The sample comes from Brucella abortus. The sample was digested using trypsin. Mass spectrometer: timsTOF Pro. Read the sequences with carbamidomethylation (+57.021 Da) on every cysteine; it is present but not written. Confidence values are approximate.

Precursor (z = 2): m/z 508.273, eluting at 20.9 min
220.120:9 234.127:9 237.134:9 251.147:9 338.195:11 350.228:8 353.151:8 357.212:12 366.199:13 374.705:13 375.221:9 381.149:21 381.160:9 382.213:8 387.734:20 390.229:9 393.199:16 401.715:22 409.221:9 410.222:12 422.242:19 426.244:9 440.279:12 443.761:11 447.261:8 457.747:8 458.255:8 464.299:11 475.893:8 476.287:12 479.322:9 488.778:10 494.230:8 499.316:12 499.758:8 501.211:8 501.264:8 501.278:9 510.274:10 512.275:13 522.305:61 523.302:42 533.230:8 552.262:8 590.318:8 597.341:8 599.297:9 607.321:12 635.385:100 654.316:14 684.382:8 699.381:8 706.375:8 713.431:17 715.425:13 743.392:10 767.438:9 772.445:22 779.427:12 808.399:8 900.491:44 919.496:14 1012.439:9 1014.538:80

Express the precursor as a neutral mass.
1014.531 Da; that is (m/z − 1.00728) times 2.

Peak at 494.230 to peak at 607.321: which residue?
Peak-to-peak difference 113.091; matches leucine or isoleucine (L/I), residue mass 113.084.

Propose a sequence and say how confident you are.
DGAHLLYAR 99%

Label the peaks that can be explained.
- 635.385: y5
- 522.305: y4
- 900.491: y8
- 772.445: y6
- 381.149: b4
- 422.242: y7^2
- 607.321: b6
- 409.221: y3
- 499.758: p-17^2
- 494.230: b5

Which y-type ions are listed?
y3, y4, y5, y6, y7 and y8.

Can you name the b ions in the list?
b4, b5 and b6.

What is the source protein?
Uncharacterized protein (BruAb1_1686, Q57BH9), residues 15 to 23.